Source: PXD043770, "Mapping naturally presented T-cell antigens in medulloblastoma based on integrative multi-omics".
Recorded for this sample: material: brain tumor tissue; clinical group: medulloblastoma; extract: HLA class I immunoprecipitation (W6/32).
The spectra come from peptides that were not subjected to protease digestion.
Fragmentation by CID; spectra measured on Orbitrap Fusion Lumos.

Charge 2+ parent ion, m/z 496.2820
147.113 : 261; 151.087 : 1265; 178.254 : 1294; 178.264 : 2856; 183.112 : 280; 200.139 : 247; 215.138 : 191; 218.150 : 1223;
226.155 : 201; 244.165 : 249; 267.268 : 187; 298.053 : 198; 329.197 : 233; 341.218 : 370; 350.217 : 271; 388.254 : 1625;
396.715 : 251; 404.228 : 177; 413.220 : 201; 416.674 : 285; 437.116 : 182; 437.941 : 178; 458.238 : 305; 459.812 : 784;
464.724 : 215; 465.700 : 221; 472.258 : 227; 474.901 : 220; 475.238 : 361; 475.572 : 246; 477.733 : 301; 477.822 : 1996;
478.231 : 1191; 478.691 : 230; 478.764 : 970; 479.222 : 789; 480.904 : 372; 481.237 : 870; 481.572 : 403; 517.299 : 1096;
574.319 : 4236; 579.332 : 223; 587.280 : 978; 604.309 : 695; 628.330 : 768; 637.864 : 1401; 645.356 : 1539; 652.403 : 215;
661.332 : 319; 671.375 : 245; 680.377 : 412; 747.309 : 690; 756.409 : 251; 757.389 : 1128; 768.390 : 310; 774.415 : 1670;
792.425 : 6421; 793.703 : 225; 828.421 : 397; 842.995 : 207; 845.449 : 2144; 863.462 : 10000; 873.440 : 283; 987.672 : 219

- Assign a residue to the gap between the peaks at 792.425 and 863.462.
  The separation is 71.037, consistent with alanine (A) at residue mass 71.037.

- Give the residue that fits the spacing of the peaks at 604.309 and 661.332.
  Difference 57.023, in line with glycine (G) (residue mass 57.021).

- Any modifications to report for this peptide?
  No, none.

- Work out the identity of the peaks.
  147.11 (y1), 218.15 (y2), 388.25 (y4), 517.30 (y5), 645.36 (y6), 792.43 (y7), 396.72 (y7(2+)), 863.46 (y8), 200.14 (b2), 604.31 (b5), 661.33 (b6), 774.42 (b7), 845.45 (b8), 628.33 (y6-NH3), 183.11 (b2-NH3), 329.20 (b3-H2O), 458.24 (b4-NH3), 587.28 (b5-NH3), 756.41 (b7-H2O), 757.39 (b7-NH3), 828.42 (b8-NH3)

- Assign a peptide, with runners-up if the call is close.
  KAFQEGIAK [99%]

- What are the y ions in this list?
  y1, y2, y4, y5, y6, y7 and y8.

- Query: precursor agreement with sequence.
  The calculated m/z equals 496.2822; accordingly, the error equals -0.4 ppm.

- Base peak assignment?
  That's y8 at m/z 863.462, in other words the last 8 residues (AFQEGIAK), charge 1+.